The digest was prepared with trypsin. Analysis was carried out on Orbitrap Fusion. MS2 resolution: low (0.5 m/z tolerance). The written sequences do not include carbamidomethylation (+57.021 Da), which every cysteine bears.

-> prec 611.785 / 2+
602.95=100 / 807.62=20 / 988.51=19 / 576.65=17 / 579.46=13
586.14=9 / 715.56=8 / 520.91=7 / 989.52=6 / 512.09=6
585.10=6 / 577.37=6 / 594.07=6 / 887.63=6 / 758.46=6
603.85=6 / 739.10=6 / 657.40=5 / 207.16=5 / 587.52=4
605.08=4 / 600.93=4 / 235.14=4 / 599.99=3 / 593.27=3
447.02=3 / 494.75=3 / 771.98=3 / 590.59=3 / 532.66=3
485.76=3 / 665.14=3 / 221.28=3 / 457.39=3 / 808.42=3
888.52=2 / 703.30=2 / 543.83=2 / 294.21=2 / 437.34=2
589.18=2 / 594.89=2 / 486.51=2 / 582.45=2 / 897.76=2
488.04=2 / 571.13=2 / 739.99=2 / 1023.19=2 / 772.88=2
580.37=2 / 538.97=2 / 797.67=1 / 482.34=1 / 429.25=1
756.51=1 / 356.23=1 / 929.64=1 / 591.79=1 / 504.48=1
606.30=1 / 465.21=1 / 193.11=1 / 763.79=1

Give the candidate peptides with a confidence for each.
SFTETAEYFK
How sure: 99%

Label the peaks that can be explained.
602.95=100 parent-18(2+) / 807.62=20 unknown / 988.51=19 y8 / 576.65=17 unknown / 579.46=13 unknown
586.14=9 unknown / 715.56=8 unknown / 520.91=7 unknown / 989.52=6 y8 M+1 / 512.09=6 unknown
585.10=6 unknown / 577.37=6 unknown / 594.07=6 unknown / 887.63=6 unknown / 758.46=6 y6
603.85=6 unknown / 739.10=6 unknown / 657.40=5 y5 / 207.16=5 a2 / 587.52=4 unknown
605.08=4 unknown / 600.93=4 unknown / 235.14=4 b2 / 599.99=3 unknown / 593.27=3 unknown
447.02=3 unknown / 494.75=3 y8(2+) / 771.98=3 unknown / 590.59=3 unknown / 532.66=3 unknown
485.76=3 unknown / 665.14=3 unknown / 221.28=3 unknown / 457.39=3 y3 / 808.42=3 unknown
888.52=2 unknown / 703.30=2 unknown / 543.83=2 unknown / 294.21=2 y2 / 437.34=2 a4
589.18=2 unknown / 594.89=2 unknown / 486.51=2 unknown / 582.45=2 unknown / 897.76=2 unknown
488.04=2 unknown / 571.13=2 unknown / 739.99=2 unknown / 1023.19=2 unknown / 772.88=2 unknown
580.37=2 unknown / 538.97=2 unknown / 797.67=1 unknown / 482.34=1 unknown / 429.25=1 unknown
756.51=1 unknown / 356.23=1 unknown / 929.64=1 unknown / 591.79=1 unknown / 504.48=1 unknown
606.30=1 unknown / 465.21=1 unknown / 193.11=1 unknown / 763.79=1 unknown

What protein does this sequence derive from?
HAD family phosphatase (PTZ04_16970, A0ABT5UWP9), residues 52 to 61; it is shared, with other genes numbering 2.